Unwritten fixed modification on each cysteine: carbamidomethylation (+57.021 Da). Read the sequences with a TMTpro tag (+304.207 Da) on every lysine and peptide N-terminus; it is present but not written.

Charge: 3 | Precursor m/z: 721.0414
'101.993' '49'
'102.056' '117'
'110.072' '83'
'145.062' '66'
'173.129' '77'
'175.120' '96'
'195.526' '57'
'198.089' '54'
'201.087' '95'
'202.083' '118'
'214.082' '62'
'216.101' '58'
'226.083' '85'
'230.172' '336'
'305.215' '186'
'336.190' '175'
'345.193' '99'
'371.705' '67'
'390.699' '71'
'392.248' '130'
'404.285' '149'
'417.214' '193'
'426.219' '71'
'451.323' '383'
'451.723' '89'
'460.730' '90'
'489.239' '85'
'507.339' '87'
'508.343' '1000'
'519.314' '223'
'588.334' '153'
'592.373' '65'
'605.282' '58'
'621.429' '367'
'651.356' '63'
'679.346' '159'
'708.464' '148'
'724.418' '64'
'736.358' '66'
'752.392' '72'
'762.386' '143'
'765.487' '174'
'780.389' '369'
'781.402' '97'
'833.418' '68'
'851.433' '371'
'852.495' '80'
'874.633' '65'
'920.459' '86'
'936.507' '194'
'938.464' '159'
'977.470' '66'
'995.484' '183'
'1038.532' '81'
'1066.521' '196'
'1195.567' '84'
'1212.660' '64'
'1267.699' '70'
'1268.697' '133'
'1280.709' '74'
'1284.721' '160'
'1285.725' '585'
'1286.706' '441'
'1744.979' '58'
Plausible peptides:
* VDCTASGAENSGSLGK [high, 99%]
Mods: only the fixed ones | Precursor error: +2.1 ppm | Bonds covered: 14 of 15 | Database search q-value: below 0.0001 | From protein: G protein-regulated inducer of neurite outgrowth 1 (Gprin1, Q3UNH4) | Precursor neutral mass: 2160.102 Da | Order taken from the database: N10-S11
Peaks accounted for: y2+ (508.343), y1+ (451.323), b5+ (851.433), b4+ (780.389), y3+ (621.429), b2+ (519.314), b8+ (1066.521), whole tag (305.215), b7+ (995.484), y5+ (765.487), b6+ (938.464), b3+ (679.346), b1+ (404.285), y4+ (708.464), b4-H2O+ (762.386), int(NS) (202.083), imm E (102.056), int(AE) (201.087), b6-H2O+ (920.459), b9+ (1195.567), a8+ (1038.532), b5-H2O+ (833.418), b7-H2O+ (977.470), int(SG) (145.062), a3+ (651.356), int(ASG) (216.101), int(ASG-H2O) (198.089)

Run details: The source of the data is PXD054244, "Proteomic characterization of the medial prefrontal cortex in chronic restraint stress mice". Origin (species): Mus musculus. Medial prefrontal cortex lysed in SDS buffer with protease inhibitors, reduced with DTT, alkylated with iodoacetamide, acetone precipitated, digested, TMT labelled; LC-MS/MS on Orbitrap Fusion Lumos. Sample conditions: material: medial prefrontal cortex. The protease here was trypsin. For these measurements the instrument was Orbitrap Fusion Lumos.